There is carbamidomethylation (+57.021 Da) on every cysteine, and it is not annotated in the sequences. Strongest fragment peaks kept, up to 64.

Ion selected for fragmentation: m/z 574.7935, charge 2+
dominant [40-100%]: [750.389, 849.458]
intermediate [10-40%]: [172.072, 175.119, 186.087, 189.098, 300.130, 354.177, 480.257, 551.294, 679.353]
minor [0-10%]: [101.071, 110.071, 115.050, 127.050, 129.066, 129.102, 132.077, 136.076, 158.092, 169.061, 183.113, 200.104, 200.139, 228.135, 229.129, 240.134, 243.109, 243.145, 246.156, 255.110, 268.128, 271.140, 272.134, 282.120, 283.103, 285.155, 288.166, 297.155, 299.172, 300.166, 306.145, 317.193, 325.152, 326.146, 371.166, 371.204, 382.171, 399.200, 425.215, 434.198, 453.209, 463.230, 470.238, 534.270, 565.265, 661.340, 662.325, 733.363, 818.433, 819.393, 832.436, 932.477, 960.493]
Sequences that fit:
  GGGQVAQAYAAR (99%)
Mass error: -0.8 ppm
Explained intensity: 80%
Bond coverage: 10 of 11
Order not shown by the fragments: none
Peak annotations: [(101.07, "immonium Q"), (115.05, "b2"), (136.08, "immonium Y"), (158.09, "y1-NH3"), (172.07, "b3"), (175.12, "y1"), (186.09, "internal GQ"), (200.10, "internal AQ"), (200.14, "internal QV-CO"), (228.14, "internal QV"), (229.13, "y2-NH3"), (243.11, "internal GGQ"), (246.16, "y2"), (271.14, "internal AQA"), (272.13, "a4"), (282.12, "b4-H2O"), (283.10, "b4-NH3"), (285.16, "internal GQV"), (299.17, "internal QVA"), (300.13, "b4"), (300.17, "y3-NH3"), (306.15, "internal AYA"), (317.19, "y3"), (371.20, "a5"), (382.17, "b5-NH3"), (399.20, "b5"), (453.21, "b6-NH3"), (463.23, "y4-NH3"), (470.24, "b6"), (480.26, "y4"), (534.27, "y5-NH3"), (551.29, "y5"), (662.33, "y6-NH3"), (679.35, "y6"), (733.36, "y7-NH3"), (750.39, "y7"), (832.44, "y8-NH3"), (849.46, "y8"), (960.49, "y9-NH3")]

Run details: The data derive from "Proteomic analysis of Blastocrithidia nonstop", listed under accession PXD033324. Experimental condition: organism: Blastocrithidia nonstop; strain: p57; material: cells; extract: tryptic peptides (FASP). Proteins were subjected to digestion with trypsin. Fragment spectra were generated by HCD and measured on LTQ Orbitrap Elite.